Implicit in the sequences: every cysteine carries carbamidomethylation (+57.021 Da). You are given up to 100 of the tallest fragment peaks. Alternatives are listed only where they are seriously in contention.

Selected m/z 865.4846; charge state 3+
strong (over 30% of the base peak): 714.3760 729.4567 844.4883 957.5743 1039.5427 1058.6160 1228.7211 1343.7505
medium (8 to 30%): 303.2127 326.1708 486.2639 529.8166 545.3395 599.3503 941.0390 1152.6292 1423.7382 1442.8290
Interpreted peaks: 303.2127 [y2], 326.1708 [int LDP], 486.2639 [b5], 529.8166 [y9++], 545.3395 [y4], 599.3503 [b6], 714.3760 [b7], 729.4567 [y6], 844.4883 [y7], 941.0390 [y17++], 957.5743 [y8], 1039.5427 [b10], 1058.6160 [y9], 1152.6292 [b11], 1228.7211 [y11], 1343.7505 [y12], 1423.7382 [b14], 1442.8290 [y13]
Ranked matches:
#1 SKGNVLDPLDIVDGITLDALLEKR [secure]
Formula: C114H196N30O38; Intensity explained: 100%; Backbone bonds with an ion: 14 of 23; From protein: Valine--tRNA ligase (valS, Q88P76); Organism: Pseudomonas putida; Order not fixed by the main ion series: S1-V5, P8-D10, A19-L20, L21-E22, K23-R24

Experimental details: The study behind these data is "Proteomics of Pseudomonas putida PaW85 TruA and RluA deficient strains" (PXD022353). Sample source (organism): Pseudomonas putida KT2440. Sample conditions: strain: PaW85 (KT2440 isogenic); material: whole cells; genotype: rluA deletion; medium: M9 glucose + casamino acids; time: mid-log phase. The digest was prepared with trypsin. Spectra were acquired on LTQ Orbitrap XL.